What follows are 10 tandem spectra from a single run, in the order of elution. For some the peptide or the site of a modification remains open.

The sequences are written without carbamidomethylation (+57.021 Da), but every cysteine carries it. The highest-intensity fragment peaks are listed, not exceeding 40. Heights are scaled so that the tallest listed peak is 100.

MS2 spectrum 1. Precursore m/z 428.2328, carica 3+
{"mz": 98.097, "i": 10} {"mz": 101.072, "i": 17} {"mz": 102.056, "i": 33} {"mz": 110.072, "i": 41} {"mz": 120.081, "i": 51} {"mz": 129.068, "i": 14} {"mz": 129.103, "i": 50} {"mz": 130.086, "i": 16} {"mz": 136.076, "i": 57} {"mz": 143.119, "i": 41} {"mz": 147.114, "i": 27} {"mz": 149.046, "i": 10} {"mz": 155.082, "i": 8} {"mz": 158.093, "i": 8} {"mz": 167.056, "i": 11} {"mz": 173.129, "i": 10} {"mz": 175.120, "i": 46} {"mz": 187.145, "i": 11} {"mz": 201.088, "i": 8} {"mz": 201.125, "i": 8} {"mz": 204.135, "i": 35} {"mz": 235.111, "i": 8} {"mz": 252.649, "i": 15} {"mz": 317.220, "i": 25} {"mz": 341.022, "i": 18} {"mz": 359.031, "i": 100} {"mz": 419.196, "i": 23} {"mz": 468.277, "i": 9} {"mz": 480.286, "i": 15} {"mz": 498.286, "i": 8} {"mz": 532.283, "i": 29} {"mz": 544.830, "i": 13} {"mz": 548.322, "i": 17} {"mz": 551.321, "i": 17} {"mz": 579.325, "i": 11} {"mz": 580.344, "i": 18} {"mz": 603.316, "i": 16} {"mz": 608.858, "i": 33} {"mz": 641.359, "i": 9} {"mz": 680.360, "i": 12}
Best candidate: M(ox)K(me)EIAEAYLGK
How sure: 0.65
Other contenders: M(ox)KE(me)IAEAYLGK (0.25)
Same sequence; the site is what is uncertain.
Labelled peaks (top candidate):
imm(Y): 136.08
y(1)-H2O: 129.10
y(2): 204.14
imm(E): 102.06
b(4): 532.28
y(1): 147.11
y(3): 317.22
b(3): 419.20
y(5): 551.32
b(5): 603.32
y(1)-NH3: 130.09
y(4): 480.29
y(6): 680.36

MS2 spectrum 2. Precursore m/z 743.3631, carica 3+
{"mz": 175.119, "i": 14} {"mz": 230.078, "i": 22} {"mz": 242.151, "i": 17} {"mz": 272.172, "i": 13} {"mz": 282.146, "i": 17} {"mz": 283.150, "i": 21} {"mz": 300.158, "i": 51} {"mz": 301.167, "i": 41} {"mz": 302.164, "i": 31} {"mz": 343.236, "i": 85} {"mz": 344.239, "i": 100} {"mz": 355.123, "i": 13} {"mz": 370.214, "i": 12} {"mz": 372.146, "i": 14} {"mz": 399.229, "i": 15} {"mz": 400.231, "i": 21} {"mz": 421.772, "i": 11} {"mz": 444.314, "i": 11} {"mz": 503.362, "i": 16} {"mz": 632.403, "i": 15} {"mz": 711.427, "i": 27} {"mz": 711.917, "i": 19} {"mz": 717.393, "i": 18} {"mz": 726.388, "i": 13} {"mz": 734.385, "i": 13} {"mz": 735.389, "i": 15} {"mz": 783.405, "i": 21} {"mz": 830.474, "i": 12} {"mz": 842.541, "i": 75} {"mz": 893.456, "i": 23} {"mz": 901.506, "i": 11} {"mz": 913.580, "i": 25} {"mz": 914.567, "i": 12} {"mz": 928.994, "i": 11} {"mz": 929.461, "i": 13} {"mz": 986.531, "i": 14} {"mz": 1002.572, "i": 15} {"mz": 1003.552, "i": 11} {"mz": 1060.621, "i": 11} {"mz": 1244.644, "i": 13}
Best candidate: AANDAGYFNDEM(ox)APIEVK(me2)TK
How sure: 0.35
Labelled peaks:
y(7): 842.54
y(8): 913.58
y(15)(2+): 893.46
y(13)(2+): 783.41
y(4): 503.36
y(5): 632.40
b(4): 372.15
b(4)-NH3: 355.12
y(7)(2+): 421.77
y(9): 1060.62

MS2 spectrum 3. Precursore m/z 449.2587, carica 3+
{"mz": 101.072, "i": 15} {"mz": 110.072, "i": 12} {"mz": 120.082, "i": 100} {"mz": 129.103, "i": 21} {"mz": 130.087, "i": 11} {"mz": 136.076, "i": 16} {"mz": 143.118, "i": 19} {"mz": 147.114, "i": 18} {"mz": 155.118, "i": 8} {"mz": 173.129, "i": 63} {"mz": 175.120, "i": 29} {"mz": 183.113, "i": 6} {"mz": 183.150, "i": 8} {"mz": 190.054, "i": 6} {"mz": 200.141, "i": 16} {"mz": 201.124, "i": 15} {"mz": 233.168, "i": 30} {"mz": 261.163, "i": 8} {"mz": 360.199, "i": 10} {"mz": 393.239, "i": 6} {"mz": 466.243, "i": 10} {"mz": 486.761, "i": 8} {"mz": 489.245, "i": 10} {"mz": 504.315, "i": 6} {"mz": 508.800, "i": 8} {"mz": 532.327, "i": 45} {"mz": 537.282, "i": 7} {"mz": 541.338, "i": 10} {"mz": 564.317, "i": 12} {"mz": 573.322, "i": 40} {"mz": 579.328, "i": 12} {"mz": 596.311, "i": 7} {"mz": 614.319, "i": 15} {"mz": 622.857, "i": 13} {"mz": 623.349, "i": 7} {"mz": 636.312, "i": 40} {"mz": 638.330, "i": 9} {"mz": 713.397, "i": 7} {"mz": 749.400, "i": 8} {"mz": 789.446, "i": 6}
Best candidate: TVENIK(me)DPLFR
How sure: 0.65
Other contenders: TVENIKD(me)PLFR (0.20)
Same sequence; the site is what is uncertain.
Labelled peaks (top candidate):
imm(F): 120.08
a(2): 173.13
y(4): 532.33
y(9)(2+): 573.32
internal LF-CO: 233.17
y(1): 175.12
b(2): 201.12
y(10)(2+): 622.86
y(9)-H2O(2+): 564.32
y(8)(2+): 508.80
internal LF: 261.16
b(2)-H2O: 183.11

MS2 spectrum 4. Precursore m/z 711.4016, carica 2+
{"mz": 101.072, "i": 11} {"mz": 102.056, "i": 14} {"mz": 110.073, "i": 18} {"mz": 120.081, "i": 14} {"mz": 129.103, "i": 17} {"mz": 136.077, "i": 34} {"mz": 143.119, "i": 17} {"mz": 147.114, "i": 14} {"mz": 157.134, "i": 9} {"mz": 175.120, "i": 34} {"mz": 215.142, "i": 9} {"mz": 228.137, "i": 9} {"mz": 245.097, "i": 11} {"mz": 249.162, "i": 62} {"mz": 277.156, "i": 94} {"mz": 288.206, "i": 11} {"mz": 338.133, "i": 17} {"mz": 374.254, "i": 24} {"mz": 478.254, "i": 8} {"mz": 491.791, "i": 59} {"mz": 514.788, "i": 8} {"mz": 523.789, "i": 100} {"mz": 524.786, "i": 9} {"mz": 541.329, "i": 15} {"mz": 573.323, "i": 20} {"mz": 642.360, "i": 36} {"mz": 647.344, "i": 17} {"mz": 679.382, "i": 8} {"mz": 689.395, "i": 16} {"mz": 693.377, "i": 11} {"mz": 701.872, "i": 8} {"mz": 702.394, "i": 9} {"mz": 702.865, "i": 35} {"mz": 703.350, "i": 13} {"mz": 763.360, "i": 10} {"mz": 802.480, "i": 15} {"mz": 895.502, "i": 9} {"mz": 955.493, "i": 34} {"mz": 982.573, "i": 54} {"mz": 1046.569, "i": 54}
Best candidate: YIVPM(ox)LTVDGK(me)R
How sure: 0.75
Other contenders: YIVP(ox)MLTVDGK(me)R (0.10)
Same sequence; the site is what is uncertain.
Labelled peaks (top candidate):
y(9)(2+): 523.79
b(2): 277.16
a(2): 249.16
y(9)-CH4SO(2+): 491.79
y(9): 1046.57
y(9)-CH4SO: 982.57
y(1): 175.12
imm(Y): 136.08
y(3): 374.25
y(10)(2+): 573.32
y(6): 689.40
y(7): 802.48
internal PM(ox): 245.10
internal LT: 215.14
precursor-H2O(2+): 702.39
y(9)-H2O(2+): 514.79

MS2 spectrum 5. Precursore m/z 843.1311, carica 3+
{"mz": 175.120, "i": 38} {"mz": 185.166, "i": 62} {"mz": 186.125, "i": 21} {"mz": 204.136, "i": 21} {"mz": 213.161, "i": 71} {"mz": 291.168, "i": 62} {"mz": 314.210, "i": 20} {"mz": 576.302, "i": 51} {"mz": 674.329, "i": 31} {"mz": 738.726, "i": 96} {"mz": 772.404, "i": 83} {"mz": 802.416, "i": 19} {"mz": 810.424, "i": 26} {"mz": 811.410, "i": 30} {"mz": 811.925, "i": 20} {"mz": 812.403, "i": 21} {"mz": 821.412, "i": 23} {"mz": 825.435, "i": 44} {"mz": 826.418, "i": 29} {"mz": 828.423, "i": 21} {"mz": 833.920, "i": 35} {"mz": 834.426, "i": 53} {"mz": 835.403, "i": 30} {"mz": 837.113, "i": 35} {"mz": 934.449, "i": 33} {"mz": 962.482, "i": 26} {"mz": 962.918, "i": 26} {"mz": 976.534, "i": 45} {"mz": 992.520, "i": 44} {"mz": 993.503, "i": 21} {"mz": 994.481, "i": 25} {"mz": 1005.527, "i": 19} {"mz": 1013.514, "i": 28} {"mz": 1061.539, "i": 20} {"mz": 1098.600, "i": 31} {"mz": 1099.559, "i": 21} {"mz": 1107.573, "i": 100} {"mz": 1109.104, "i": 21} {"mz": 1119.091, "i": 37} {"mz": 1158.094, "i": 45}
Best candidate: VLTPTQVK(me2)NRPTSISWDGLDSGK
How sure: 0.30
Labelled peaks:
y(20)(2+): 1107.57
y(20)(3+): 738.73
y(21)(3+): 772.40
b(2): 213.16
a(2): 185.17
y(3): 291.17
y(6): 576.30
y(21)(2+): 1158.09
b(17)(2+): 976.53
b(20)(2+): 1119.09
precursor-H2O(3+): 837.11
y(2)-H2O: 186.13
y(2): 204.14
b(3): 314.21

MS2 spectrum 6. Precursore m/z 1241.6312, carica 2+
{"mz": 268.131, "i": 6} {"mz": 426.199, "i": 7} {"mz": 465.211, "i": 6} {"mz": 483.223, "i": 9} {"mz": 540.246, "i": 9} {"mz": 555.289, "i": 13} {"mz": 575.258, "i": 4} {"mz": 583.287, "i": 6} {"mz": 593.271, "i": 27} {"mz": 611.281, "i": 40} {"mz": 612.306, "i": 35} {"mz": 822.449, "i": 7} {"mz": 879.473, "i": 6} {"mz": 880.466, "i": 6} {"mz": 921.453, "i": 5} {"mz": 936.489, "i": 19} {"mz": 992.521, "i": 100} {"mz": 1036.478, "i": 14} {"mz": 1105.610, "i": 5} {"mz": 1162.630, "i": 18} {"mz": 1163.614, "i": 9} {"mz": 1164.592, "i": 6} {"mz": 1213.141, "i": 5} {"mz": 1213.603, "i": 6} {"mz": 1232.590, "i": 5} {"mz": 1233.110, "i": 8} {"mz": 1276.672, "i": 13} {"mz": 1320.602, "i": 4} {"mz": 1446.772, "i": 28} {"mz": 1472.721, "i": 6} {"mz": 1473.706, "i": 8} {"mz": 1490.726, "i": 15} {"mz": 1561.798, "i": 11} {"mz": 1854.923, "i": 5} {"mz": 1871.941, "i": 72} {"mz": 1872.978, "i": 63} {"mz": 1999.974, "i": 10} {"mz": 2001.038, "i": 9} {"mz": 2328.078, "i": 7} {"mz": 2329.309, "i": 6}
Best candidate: GPP(ox)GP(ox)VGPSGKDGANGIP(ox)GPIGP(ox)P(ox)GPR
How sure: 0.10
Other contenders: GPP(ox)GP(ox)VGPSGKDGANGIP(ox)GPIGPP(ox)GP(ox)R (0.10); GPP(ox)GPVGP(ox)SGKDGANGIP(ox)GPIGP(ox)P(ox)GPR (0.10); GPP(ox)GPVGP(ox)SGKDGANGIP(ox)GPIGPP(ox)GP(ox)R (0.10)
Same sequence; the site is what is uncertain.
Labelled peaks (top candidate):
y(10): 992.52
y(20)-NH3: 1871.94
y(6): 612.31
y(12): 1162.63
b(17): 1490.73
y(5): 555.29
y(13): 1276.67
b(17)-NH3: 1473.71
precursor-NH3(2+): 1233.11
y(8): 822.45
y(25)(2+): 1164.59
b(17)-H2O: 1472.72
y(9): 879.47
b(3): 268.13
y(11): 1105.61
b(15): 1320.60

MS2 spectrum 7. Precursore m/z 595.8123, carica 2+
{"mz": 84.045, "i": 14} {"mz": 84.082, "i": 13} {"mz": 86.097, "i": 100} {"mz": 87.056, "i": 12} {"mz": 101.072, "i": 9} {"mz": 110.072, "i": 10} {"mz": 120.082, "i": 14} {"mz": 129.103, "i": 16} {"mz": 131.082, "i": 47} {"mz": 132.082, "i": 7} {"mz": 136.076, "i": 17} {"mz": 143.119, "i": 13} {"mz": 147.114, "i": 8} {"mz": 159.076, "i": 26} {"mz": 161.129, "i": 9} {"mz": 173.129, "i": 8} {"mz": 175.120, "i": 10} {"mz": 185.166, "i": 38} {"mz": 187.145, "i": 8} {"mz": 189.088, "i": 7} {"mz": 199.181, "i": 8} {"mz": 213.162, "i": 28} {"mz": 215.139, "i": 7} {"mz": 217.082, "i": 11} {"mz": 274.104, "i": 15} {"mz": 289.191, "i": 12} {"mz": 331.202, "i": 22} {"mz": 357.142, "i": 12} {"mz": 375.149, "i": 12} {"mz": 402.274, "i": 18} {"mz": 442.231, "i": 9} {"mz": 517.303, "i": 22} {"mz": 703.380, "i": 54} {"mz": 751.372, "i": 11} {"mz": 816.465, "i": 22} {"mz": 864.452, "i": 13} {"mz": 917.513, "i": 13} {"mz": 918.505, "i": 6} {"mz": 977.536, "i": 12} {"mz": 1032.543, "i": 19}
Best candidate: not identified

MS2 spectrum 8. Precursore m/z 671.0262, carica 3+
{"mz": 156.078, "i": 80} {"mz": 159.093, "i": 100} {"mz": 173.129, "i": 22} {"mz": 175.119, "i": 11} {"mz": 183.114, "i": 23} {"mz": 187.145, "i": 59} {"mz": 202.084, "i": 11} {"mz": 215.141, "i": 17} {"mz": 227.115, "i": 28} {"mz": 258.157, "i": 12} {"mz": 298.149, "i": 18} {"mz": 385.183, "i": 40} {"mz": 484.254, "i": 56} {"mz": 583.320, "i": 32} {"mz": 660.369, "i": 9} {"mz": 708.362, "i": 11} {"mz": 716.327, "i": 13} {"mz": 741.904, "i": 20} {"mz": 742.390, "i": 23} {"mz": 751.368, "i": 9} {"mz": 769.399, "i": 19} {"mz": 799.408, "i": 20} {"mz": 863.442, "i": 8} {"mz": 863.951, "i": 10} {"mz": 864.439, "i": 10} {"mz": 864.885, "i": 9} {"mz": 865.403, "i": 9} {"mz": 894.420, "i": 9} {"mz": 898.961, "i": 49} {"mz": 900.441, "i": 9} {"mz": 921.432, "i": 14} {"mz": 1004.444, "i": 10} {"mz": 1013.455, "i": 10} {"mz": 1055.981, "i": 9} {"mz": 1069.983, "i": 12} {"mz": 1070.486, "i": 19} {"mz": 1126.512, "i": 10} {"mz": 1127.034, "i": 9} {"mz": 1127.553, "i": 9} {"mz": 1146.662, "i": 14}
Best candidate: TIAQDYGVLK(me2)ADEGISFR
How sure: 0.35
Labelled peaks:
a(2): 187.15
y(16)(2+): 898.96
y(13)(2+): 741.90
y(14)(2+): 799.41
b(2): 215.14
y(6): 708.36
y(1): 175.12
y(15)(2+) M+1: 863.95
y(12)(2+): 660.37
y(8): 894.42
y(15)(2+): 863.44

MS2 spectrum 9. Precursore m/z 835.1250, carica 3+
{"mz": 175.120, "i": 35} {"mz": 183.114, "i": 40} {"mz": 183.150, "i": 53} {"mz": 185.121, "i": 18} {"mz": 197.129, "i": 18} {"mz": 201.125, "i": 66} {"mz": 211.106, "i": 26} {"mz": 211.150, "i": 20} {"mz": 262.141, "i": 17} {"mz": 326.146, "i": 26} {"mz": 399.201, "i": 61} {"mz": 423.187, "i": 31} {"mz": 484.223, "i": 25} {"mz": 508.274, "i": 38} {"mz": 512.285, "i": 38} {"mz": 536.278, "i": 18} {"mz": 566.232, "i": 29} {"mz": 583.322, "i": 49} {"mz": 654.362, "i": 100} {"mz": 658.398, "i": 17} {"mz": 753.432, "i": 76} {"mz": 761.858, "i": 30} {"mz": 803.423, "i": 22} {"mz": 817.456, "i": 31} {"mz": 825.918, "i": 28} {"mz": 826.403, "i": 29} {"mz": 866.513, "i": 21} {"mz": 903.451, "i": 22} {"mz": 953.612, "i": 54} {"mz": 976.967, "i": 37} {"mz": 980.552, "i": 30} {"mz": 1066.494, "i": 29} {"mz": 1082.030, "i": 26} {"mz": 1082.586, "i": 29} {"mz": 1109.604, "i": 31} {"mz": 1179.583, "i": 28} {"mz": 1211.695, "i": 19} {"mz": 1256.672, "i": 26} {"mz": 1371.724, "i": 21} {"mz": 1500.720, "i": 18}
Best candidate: AWRDPDEPVLLEEPVVLALAE(me)K
How sure: 0.25
Other contenders: AWRDPDEPVLLEEPVVLALAEK(me) (0.05)
Same sequence; the site is what is uncertain.
Labelled peaks (top candidate):
y(9): 953.61
b(9): 1066.49
b(10): 1179.58
b(8)(2+): 484.22
y(11): 1211.70

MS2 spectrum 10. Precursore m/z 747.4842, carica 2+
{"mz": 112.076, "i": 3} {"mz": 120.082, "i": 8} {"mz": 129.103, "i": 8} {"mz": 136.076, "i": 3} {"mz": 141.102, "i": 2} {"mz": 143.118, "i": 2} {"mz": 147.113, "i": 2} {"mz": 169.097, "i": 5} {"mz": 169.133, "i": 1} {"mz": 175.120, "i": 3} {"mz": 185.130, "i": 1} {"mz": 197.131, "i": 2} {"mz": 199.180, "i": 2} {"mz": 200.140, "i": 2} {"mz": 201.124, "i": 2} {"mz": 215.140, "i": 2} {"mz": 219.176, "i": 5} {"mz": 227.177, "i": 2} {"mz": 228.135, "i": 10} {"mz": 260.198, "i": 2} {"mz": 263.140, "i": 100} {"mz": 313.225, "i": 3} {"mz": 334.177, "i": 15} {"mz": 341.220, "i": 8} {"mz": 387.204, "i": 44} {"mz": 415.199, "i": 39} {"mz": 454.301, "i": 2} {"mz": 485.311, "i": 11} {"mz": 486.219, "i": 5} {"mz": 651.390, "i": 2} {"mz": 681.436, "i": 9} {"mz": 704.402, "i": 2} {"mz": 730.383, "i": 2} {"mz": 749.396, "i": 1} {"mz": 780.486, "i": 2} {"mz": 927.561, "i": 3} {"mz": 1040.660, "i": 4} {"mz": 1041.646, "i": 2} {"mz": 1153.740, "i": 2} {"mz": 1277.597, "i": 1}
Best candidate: K(fo)AIIIFVPVPQLK
How sure: 0.90
Bonds covered: 9 of 12
Labelled peaks:
y(4): 485.31
b(2): 228.14
y(6): 681.44
b(3): 341.22
a(1): 129.10
imm(F): 120.08
y(9): 1040.66
a(3): 313.23
y(8): 927.56
a(2): 200.14
b(4): 454.30
y(10): 1153.74
y(7): 780.49
y(1): 147.11
y(2): 260.20

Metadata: The sample was prepared from Homo sapiens. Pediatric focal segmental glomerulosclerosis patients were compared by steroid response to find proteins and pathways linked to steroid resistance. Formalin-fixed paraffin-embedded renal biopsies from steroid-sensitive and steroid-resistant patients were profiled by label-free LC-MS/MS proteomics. The sample: material: kidney biopsy, formalin-fixed paraffin-embedded; clinical group: focal segmental glomerulosclerosis (children). The peptides result from digestion with trypsin. The fragmentation method was HCD, and the measurements were made on Q Exactive HF.